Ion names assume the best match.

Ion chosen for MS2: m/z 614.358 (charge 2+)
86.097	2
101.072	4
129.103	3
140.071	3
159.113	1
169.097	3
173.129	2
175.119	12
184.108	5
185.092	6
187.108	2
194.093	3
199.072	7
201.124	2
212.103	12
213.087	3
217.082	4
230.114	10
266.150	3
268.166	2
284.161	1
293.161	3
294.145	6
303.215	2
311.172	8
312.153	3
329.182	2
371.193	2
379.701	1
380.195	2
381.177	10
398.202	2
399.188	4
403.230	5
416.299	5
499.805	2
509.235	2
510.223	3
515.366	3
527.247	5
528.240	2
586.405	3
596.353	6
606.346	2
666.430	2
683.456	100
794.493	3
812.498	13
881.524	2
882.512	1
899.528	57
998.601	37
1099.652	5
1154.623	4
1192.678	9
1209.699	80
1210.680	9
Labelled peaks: y1 +R (175.119), y2 +K (303.215), y3 +I (416.299), y4 +V (515.366), y5 +A (586.405), y6 +P (683.456), y7 +E (812.498), y8 +S (899.528), y9 +V (998.601), y9++ (499.805), y10 +T (1099.652), b2 +QT (230.114), b3 +V (329.182), y6-NH3 (666.430), y7-H2O (794.493), y8-H2O (881.524), y8-NH3 (882.512), b2-H2O (212.103), b2-NH3 (213.087), b3-H2O (311.172), b3-NH3 (312.153), b4-H2O (398.202), b4-NH3 (399.188), b5-H2O (527.247), a1 (101.072), int(VS-CO) (159.113), int(PA) (169.097), int(TV-CO) (173.129), int(VS) (187.108), int(SE-H2O) (199.072), int(TV) (201.124), int(SE) (217.082), int(PAV) (268.166), imm L/I (86.097)
Shortlist:
#1 QTVSEPAVIKR [0.99]
Elemental formula: C53H94N16O17
Intensity explained: 66%
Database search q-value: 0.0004
Protein: HBS1-like protein (HBS1L, Q9Y450)
Protein positions: 605-615
Observed mass: 1226.701 Da
Residues the ladder does not order: none

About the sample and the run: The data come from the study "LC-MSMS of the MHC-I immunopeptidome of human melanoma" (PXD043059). Origin (species): Homo sapiens. Sample details: extract: MHC class I immunoprecipitated peptides. Digestion protocol: none (no protease). Measurements were performed with orbitrap as the instrument.